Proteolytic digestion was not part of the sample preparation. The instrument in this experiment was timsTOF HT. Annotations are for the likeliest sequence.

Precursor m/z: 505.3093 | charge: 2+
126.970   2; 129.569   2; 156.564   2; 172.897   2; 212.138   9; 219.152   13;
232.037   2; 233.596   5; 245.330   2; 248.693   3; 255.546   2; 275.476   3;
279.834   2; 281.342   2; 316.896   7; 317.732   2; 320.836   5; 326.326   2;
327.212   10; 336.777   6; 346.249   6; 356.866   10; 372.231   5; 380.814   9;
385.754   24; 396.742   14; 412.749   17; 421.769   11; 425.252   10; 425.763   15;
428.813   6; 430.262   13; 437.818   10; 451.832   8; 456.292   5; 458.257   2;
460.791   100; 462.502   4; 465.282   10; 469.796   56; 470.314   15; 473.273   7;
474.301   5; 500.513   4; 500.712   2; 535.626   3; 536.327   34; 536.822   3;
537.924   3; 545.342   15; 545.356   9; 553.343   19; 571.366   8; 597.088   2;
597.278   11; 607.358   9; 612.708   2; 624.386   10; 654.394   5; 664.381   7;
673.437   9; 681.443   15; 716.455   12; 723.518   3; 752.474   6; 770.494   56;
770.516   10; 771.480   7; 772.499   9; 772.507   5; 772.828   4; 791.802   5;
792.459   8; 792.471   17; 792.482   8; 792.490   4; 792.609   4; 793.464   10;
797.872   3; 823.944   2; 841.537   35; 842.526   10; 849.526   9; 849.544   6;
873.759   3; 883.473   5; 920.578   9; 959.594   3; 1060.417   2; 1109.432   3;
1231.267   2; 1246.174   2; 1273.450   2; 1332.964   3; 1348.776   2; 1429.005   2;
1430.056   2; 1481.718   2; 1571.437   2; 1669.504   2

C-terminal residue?
It is alanine (A).

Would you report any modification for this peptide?
The answer is no.

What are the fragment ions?
* 212.138 = a3
* 346.249 = y3
* 385.754 = y8^2
* 396.742 = b9^2
* 412.749 = y9-NH3^2
* 425.252 = int. PKAAG
* 460.791 = b10^2
* 465.282 = b5
* 469.796 = y10^2
* 474.301 = y5
* 536.327 = b6
* 545.342 = y6
* 607.358 = b7
* 664.381 = b8
* 673.437 = y7
* 770.494 = y8
* 792.471 = b9
* 841.537 = y9
* 920.578 = b10

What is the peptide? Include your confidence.
APAPKAAGKKA [99%]

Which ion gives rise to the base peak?
Identity of m/z 460.791: b10^2 - the first 10 residues (APAPKAAGKK), charge 2+.

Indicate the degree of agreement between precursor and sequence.
theoretical_mz=505.3113; error=-3.9 ppm.

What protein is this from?
Large ribosomal subunit protein eL14 (Rpl14, Q9CR57), residues 207 to 217; number of other genes with the same peptide: 1.

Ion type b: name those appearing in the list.
b5, b6, b7, b8, b9 and b10.